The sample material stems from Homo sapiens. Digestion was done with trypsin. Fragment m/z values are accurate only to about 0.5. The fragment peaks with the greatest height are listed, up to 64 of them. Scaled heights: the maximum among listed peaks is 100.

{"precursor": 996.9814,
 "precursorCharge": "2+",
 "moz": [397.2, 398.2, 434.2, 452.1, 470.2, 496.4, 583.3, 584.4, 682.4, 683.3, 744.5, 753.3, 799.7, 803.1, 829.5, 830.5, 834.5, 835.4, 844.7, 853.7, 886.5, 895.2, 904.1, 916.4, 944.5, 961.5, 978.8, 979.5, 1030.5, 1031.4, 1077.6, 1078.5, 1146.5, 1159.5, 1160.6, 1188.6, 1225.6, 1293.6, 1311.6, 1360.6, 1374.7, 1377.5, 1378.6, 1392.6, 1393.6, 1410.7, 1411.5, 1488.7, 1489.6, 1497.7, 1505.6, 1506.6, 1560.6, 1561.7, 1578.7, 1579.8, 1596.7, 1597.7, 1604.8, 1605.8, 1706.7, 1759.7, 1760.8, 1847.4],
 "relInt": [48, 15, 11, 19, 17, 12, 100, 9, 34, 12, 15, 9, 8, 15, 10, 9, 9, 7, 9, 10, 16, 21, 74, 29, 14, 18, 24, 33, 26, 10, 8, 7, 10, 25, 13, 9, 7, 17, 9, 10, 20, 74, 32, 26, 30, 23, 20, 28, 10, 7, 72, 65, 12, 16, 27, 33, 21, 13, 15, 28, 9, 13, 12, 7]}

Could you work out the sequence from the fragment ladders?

The 2+ precursor ion, m/z 996.9814, has neutral mass 1991.948 Da.

y series, reading in from the C-terminus, initial value water plus a proton (19.018):
y? 397.2: +378.2 = a gap that this step does not resolve
y? 583.3: +186.1 = maybe W, or A + D, or E + G, or S + V; order not shown
y? 682.4: +99.1 = V
y? 829.5: +147.1 = F
y? 916.4: +86.9 = S
y? 1030.5: +114.1 = N
y? 1159.5: +129.0 = E
y? 1377.5: +218.0 = maybe A + F, or A + M(+15.99), or M + S; order not shown
y? 1505.6: +128.1 = K/Q
y? 1604.8: +99.2 = V
Spacing between the final y ion and MH+: 388.2 = a gap that this step does not resolve

b series, N-terminal end first, starting from the mass of a proton (1.007):
b? 834.5: +833.5 = a gap that this step does not resolve
b? 1077.6: +243.1 = maybe D + K/Q, or E + N, or G + W, or R + S; order not shown
b? 1311.6: +234.0 = maybe A + Y, or F + S, or H + P, or M(+15.99) + S; order not shown
b? 1410.7: +99.1 = V
b? 1497.7: +87.0 = S
b? 1596.7: +99.0 = V
b? 1759.7: +163.0 = Y
Difference between MH+ less water and the last b ion: 215.2 = maybe K/Q + S, or N + T; order not shown

Combined: [gap 388.2]V(K/Q)[gap 218.0]ENSFVSVY[gap 215.2]. These steps give only the mass of each gap.

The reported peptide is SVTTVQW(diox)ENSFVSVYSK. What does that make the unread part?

Gap 388.2 -> SVTT (388.196)
Gap 218.0 -> W(diox) (218.069)
Gap 215.2 -> SK (215.127)
Whole peptide: calculated 1991.948 Da, measured 1991.948.

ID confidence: 0.90
Fragment assignments: 397.2: y3, 398.2: y3 13C, 470.2: b5-H2O, 583.3: y5, 584.4: y5 13C, 682.4: y6, 683.3: y6 13C, 753.3: y12^2+, 803.1: y13^2+, 829.5: y7, 834.5: b7, 904.1: y15^2+, 916.4: y8, 944.5: y16-H2O^2+, 1030.5: y9, 1031.4: y9 13C, 1077.6: b9, 1146.5: b10-H2O, 1159.5: y10, 1160.6: y10 13C, 1311.6: b11, 1360.6: y11-NH3, 1377.5: y11, 1378.6: y11 13C, 1392.6: b12-H2O, 1393.6: b12-NH3, 1410.7: b12, 1411.5: b12 13C, 1497.7: b13, 1505.6: y12, 1506.6: y12 13C, 1578.7: b14-H2O, 1579.8: b14-NH3, 1596.7: b14, 1597.7: b14 13C, 1604.8: y13, 1759.7: b15, 1760.8: b15 13C